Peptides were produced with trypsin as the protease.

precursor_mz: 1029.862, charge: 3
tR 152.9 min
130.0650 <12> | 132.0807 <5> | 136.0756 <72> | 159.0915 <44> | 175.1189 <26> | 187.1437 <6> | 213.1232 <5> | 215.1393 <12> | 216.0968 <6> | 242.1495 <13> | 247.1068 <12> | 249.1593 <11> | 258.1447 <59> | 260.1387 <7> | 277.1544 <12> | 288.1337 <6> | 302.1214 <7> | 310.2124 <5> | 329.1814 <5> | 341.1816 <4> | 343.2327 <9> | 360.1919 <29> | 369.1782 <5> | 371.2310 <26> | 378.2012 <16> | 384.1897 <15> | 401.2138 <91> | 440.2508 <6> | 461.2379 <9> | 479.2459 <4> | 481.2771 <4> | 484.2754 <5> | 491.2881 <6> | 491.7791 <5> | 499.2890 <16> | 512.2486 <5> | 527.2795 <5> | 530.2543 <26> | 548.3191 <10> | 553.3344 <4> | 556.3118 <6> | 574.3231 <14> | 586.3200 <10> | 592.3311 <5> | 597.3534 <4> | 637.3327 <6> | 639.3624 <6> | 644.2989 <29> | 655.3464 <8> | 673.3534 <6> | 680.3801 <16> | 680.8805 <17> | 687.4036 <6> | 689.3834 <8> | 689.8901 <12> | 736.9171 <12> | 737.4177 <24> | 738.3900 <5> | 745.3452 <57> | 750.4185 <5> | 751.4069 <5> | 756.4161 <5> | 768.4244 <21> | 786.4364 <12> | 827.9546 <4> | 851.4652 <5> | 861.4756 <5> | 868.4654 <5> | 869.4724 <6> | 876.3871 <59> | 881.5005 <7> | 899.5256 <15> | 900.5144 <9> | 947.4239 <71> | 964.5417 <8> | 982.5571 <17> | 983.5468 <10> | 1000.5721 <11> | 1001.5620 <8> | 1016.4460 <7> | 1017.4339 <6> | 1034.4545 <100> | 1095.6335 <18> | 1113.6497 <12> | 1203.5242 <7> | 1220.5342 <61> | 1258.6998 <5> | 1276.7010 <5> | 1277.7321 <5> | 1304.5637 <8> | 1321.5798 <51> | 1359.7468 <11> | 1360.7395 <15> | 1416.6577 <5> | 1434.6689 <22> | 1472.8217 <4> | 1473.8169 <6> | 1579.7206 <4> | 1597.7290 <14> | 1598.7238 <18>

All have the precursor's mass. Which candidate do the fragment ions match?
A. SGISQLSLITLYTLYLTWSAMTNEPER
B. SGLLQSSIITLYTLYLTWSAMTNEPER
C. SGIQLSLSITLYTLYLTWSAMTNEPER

B - SGLLQSSIITLYTLYLTWSAMTNEPER.

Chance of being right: 99%
Assignments:
- y1+, 175.1189
- y3+, 401.2138
- y4+, 530.2543
- y5+, 644.2989
- y6+, 745.3452
- y7+, 876.3871
- y8+, 947.4239
- y9+, 1034.4545
- y10+, 1220.5342
- y11+, 1321.5798
- y12+, 1434.6689
- y13+, 1597.7290
- b3+, 258.1447
- b4+, 371.2310
- b5+, 499.2890
- b6+, 586.3200
- b7+, 673.3534
- b8+, 786.4364
- b9+, 899.5256
- b10+, 1000.5721
- b11+, 1113.6497
- b12+, 1276.7010
- y3-NH3+, 384.1897
- y4-H2O+, 512.2486
- y9-H2O+, 1016.4460
- y9-NH3+, 1017.4339
- y11-NH3+, 1304.5637
- y12-H2O+, 1416.6577
- y13-H2O+, 1579.7206
- b5-H2O+, 481.2771
- b7-H2O+, 655.3464
- b8-H2O+, 768.4244
- b9-H2O+, 881.5005
- b10-H2O+, 982.5571
- b10-NH3+, 983.5468
- b11-H2O+, 1095.6335
- b12-H2O+, 1258.6998
- b13-H2O+, 1359.7468
- b13-NH3+, 1360.7395
- b14-H2O+, 1472.8217
- b14-NH3+, 1473.8169
- a4+, 343.2327
- internal IT-CO, 187.1437
- internal IT, 215.1393
- internal QS, 216.0968
- internal LQ, 242.1495
- internal LY-CO, 249.1593
- internal TW-CO, 260.1387
- internal LY, 277.1544
- internal TW, 288.1337
- internal LQS, 329.1814
- internal TLY-H2O, 360.1919
- internal TLY, 378.2012
- internal TLYT, 479.2459
- internal ITLY, 491.2881
- Imm-Y, 136.0756
- Imm-W, 159.0915
- y13+ isotope, 1598.7238